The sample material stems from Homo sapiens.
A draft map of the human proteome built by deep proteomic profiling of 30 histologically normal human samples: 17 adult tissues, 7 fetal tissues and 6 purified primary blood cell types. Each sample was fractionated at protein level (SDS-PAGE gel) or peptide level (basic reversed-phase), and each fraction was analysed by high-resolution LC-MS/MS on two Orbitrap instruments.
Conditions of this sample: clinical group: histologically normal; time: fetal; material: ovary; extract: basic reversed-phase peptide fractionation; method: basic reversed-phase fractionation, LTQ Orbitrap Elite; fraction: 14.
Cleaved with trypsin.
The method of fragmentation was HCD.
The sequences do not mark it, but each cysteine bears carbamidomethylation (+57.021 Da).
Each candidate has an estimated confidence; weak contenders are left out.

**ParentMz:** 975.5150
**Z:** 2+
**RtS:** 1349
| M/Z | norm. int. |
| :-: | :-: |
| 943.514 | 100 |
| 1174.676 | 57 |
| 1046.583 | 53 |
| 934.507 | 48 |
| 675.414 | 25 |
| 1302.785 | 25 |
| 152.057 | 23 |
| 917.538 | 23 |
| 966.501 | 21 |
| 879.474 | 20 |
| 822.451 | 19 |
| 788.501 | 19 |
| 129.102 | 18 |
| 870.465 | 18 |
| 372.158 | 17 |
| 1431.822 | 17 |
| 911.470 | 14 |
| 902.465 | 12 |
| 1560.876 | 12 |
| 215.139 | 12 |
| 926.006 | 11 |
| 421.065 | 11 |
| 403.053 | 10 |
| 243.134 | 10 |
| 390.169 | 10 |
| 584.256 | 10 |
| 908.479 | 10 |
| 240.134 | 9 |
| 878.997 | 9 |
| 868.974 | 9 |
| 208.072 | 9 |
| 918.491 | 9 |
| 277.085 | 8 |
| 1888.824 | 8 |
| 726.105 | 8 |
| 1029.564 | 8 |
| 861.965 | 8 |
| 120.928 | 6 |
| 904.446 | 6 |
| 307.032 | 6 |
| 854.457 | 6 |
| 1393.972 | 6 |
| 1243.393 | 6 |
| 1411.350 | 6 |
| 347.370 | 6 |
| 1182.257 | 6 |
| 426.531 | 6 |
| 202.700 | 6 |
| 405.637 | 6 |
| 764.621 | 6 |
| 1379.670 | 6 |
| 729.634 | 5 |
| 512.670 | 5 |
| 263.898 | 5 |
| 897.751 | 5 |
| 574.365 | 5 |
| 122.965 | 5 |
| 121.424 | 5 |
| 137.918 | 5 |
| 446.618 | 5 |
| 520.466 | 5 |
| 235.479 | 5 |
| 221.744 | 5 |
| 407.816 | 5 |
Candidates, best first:
  ELM[Oxidation]EEKKEEITGTLRK (prob. 99%)
PTMs: oxidation on M3 | Monoisotopic mass: 1949.0139 Da | Error: +0.8 ppm | Intensity explained: 56% | Bonds covered: 11 of 15 | Protein: Talin-1 (TLN1, Q9Y490) | Organism: Homo sapiens | Order not fixed by the main ion series: E1-L2, G12-R15
Peak assignments:
574.365: y5
675.414: y6
788.501: y7
917.538: y8
1046.583: y9
1174.676: y10
1302.785: y11
1431.822: y12
1560.876: y13
854.457: y14++
243.134: b2
390.169: b3
904.446: b7
902.465: b15++
129.102: y1-H2O
1029.564: y9-NH3
822.451: y14-CH4SO++
372.158: b3-H2O
584.256: b5-CH4SO
215.139: a2
943.514: precursor-CH4SO++
966.501: precursor-H2O++